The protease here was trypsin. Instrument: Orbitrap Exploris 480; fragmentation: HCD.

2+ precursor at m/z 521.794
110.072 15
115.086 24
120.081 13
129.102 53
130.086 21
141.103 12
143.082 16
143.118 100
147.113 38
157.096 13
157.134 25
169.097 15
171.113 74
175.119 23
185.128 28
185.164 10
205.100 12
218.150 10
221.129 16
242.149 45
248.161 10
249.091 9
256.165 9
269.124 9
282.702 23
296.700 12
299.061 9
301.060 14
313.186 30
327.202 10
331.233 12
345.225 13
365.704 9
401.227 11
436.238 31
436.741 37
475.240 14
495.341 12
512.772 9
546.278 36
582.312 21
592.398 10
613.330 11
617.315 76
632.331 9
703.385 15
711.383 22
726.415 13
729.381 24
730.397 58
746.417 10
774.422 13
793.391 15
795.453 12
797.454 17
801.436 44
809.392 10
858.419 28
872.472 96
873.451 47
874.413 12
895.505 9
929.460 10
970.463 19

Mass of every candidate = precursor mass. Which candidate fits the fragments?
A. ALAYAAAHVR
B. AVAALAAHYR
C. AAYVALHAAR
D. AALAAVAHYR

The answer is B.

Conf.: secure, 99%
Peak annotations:
ion	m/z
imm H	110.072
AA-CO internal	115.086
AA internal	143.082
a2+	143.118
b2+	171.113
y1+	175.119
b3+	242.149
AAL internal	256.165
b4+	313.186
AALA internal	327.202
y6++	365.704
y8++	436.741
y3+	475.240
y4+	546.278
y5+	617.315
y6+	730.397
y7+	801.436
y8+	872.472
Likely also present: LAEFGNVHR, 2+, precursor 521.77. Ions: b2+ 185.128, y5+ 582.312, y6+ 729.381, y7+ 858.419, y8+ 929.460